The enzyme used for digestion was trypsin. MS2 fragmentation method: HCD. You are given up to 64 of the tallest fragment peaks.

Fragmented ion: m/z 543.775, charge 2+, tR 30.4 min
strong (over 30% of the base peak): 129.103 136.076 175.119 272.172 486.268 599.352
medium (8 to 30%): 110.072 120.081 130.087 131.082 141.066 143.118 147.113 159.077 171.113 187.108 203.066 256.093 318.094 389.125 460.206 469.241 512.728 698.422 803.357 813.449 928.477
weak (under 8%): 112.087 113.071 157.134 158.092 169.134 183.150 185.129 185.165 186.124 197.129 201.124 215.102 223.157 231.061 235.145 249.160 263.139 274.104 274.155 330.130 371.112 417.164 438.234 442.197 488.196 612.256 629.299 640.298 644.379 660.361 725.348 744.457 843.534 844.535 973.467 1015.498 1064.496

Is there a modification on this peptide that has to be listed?
No, none.

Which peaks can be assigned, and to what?
175.119: y1; 486.268: y4; 599.352: y5; 698.422: y6; 813.449: y7; 928.477: y8; 159.077: b2; 274.104: b3; 488.196: b5; 158.092: y1-NH3; 469.241: y4-NH3; 141.066: b2-H2O; 256.093: b3-H2O; 131.082: a2; 460.206: a5; 169.134: internal PV-CO; 187.108: internal DV-CO; 197.129: internal PV; 203.066: internal SD; 215.102: internal DV; 231.061: internal DD; 318.094: internal SDD; 330.130: internal DDV; 417.164: internal SDDV; 112.087: Imm-R-NH3

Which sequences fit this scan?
{"ASDDVLPVDR": "high, 99%"}

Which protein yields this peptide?
K Homology domain-containing protein (CFC21_061616, A0A9R1KH46), residues 490 to 499; the same sequence is also encoded elsewhere (other genes: 5).